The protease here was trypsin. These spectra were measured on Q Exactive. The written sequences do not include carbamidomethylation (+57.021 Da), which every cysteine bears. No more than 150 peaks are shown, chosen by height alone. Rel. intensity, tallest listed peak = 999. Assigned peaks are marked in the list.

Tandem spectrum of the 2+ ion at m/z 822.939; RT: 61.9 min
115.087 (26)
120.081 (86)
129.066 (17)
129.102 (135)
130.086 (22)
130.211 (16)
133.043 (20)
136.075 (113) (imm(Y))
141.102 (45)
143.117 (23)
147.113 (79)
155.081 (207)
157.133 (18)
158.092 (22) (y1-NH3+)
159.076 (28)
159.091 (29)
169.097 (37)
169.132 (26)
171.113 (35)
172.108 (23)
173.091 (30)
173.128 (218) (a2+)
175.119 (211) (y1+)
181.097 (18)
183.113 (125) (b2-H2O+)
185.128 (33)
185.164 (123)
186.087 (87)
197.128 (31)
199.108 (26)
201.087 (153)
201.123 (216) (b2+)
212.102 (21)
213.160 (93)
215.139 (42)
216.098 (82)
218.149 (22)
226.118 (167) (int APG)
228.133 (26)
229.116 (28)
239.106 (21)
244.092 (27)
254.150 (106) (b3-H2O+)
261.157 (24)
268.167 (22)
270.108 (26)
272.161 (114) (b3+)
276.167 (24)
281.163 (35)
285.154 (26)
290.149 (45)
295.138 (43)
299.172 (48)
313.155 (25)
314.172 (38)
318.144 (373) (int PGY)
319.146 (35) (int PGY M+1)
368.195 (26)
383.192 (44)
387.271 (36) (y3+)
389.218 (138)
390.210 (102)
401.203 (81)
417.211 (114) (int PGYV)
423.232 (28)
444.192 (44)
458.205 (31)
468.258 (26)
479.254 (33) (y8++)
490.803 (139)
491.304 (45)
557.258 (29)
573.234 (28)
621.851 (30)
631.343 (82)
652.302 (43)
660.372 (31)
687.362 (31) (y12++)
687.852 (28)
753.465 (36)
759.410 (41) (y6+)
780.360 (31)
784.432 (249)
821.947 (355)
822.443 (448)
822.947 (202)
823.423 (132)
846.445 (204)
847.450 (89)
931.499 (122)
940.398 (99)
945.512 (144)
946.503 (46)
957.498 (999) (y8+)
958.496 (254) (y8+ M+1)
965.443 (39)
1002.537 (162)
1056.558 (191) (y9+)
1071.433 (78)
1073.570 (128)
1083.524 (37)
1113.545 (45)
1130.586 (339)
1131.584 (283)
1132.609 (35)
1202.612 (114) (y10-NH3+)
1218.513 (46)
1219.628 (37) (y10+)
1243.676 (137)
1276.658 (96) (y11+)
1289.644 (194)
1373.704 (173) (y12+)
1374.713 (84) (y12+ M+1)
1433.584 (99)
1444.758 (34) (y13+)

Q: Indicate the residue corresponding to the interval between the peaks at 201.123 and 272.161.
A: A gap of 71.038 fits alanine (A), residue mass 71.037.

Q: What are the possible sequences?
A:
1. ISAPGYVPTEQDVLR, probable
2. SIAELGQVSQQITNR as its M+1 isotope, unlikely
Further peaks fit a co-eluting peptide: VISQFMCQGGDFTR, 2+, precursor 823.38. Ions: 213.16 (b2+) | 276.17 (y2+) | 423.23 (y3+) | 652.30 (y6+) | 780.36 (y7+) | 940.40 (y8+) | 1071.43 (y9+)